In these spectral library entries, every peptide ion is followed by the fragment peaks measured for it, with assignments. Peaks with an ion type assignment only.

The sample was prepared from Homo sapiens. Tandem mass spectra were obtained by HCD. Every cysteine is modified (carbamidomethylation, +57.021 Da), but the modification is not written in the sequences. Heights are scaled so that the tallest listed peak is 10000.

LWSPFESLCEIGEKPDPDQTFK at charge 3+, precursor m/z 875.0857
735.37=10000 [y6], 300.17=5645 [b2]
1162.54=5127 [y20^2+], 272.18=5054 [a2]
947.44=4668 [y8], 1119.02=4641 [y19^2+]
1261.60=2793 [y11], 932.44=2534 [y16^2+]
746.68=2377 [y19^3+ M+1], 996.96=1948 [y17^2+]
523.29=1906 [y4], 387.20=1879 [b3]
1070.50=1667 [y18^2+], 374.17=1566 [internal PFE]
746.35=1565 [y19^3+], 217.13=1449 [internal PF-CO]
245.13=1169 [internal PF], 1075.55=1130 [y9]
258.14=1003 [internal EK], 1374.68=895 [y12]
294.18=880 [y2], 832.38=867 [y14^2+]
888.93=866 [y15^2+], 1663.77=817 [y14]
395.23=709 [y3], 185.09=673 [internal SP]
274.12=661 [internal WS], 631.31=627 [y11^2+]
506.26=589 [y4-NH3], 505.28=551 [y4-H2O]
1204.58=523 [y10]
Estimated confidence: 99%

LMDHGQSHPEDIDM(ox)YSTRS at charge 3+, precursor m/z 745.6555
724.66=10000 [precursor-CH4SO^3+ M+1], 724.32=6812 [precursor-CH4SO^3+]
665.29=5118 [y11^2+], 906.40=4527 [b8]
217.14=3832 [a2], 633.29=3549 [y11-CH4SO^2+]
110.07=3189 [imm(H)], 996.42=2733 [y17^2+ M+1]
964.42=2693 [y17-CH4SO^2+ M+1], 342.13=2511 [internal PED]
626.27=2344 [y16^3+ M+1], 624.26=2271 [b11^2+]
760.33=2081 [y6], 875.35=2081 [y7]
888.38=2051 [b8-H2O], 811.36=2025 [y7-CH4SO]
453.70=1950 [b8^2+], 566.75=1938 [b10^2+]
878.39=1761 [a8], 625.94=1616 [y16^3+]
613.29=1615 [y5], 739.99=1574 [precursor-NH3^3+]
1103.47=1496 [y9], 1329.56=1472 [y11]
769.34=1437 [b7], 963.92=1368 [y17-CH4SO^2+]
738.31=1351 [b13^2+], 938.41=1344 [y16^2+]
995.92=1343 [y17^2+], 469.23=1289 [a4]
664.28=1262 [b6-H2O], 444.69=1234 [b8-H2O^2+]
988.44=1180 [y8], 245.13=684 [b2]
497.22=674 [b4], 656.78=644 [y11-NH3^2+]
707.96=638 [y18^3+]
Estimated confidence: 99%

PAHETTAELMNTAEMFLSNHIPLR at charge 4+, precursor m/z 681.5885
385.26=10000 [y3], 837.36=7607 [b8]
836.47=4753 [y7], 949.56=3318 [y8]
419.19=2764 [b8^2+], 1096.63=2734 [y9]
708.33=2236 [b7], 821.92=2059 [y14^2+]
498.34=2028 [y4], 714.37=2012 [y12^2+]
678.86=2002 [y11^2+], 614.34=1792 [y10^2+]
813.41=1732 [y14-NH3^2+], 475.73=1666 [b9^2+]
1227.66=1573 [y10], 435.20=1444 [b4]
548.82=1437 [y9^2+], 175.12=1390 [y1]
216.10=1388 [internal NT], 812.92=1350 [y14-H2O^2+]
764.90=1293 [y13^2+], 635.40=1288 [y5]
749.44=1271 [y6], 110.07=1257 [imm(H)]
887.95=1210 [y15^2+ M+1], 690.32=1123 [b7-H2O]
201.09=1111 [internal AE], 1081.49=1018 [b10]
637.30=1014 [b6], 878.93=995 [y15-NH3^2+]
619.28=950 [b6-H2O], 120.08=900 [imm(F)]
1356.70=898 [y11], 887.45=883 [y15^2+]
306.16=756 [b3], 246.09=718 [internal MN]
173.09=699 [internal TA], 345.66=691 [b7-H2O^2+]
669.85=681 [y11-H2O^2+], 475.28=670 [y8^2+]
536.25=654 [b5], 518.24=617 [b5-H2O]
416.18=610 [internal NTAE], 809.38=605 [a8]
302.14=570 [internal TAE], 418.74=554 [y7^2+]
332.13=518 [internal AEM], 755.89=512 [y13-H2O^2+]
267.11=503 [internal HE], 347.14=439 [internal MNT]
Estimated confidence: 99%